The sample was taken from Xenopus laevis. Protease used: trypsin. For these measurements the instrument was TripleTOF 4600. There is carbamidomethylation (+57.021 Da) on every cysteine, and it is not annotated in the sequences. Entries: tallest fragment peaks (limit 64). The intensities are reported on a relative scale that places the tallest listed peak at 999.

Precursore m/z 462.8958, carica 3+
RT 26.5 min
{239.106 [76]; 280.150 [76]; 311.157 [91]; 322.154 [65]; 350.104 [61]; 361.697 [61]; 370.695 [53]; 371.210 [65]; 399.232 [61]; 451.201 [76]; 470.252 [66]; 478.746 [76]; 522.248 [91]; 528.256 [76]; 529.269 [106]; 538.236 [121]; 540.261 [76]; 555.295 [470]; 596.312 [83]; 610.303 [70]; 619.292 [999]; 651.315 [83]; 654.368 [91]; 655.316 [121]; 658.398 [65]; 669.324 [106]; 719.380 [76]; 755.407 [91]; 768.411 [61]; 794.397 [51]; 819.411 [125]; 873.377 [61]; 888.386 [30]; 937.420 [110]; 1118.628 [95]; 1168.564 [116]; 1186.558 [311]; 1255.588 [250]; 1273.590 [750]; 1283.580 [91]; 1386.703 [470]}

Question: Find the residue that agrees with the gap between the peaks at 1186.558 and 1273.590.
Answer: The gap comes to 87.032. The residue that fits is serine (S), residue mass 87.032.

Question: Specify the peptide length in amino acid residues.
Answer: The peptide has 12 residues.

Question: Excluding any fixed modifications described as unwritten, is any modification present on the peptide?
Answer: Yes, record oxidation on M10.

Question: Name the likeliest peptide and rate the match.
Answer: LSETHTVPAM[+15.9949]ER
Confidence: near certain

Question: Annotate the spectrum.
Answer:
451.20: y3
555.30: y5-CH4SO
619.29: y5
651.32: b6-H2O
669.32: b6
755.41: y7-CH4SO
819.41: y7
1186.56: y10
1255.59: y11-H2O
1273.59: y11

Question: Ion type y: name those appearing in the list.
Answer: y3, y5, y7, y10 and y11.

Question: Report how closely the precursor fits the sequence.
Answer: Referenced to the computed m/z of 462.8942, the error is +3.4 ppm.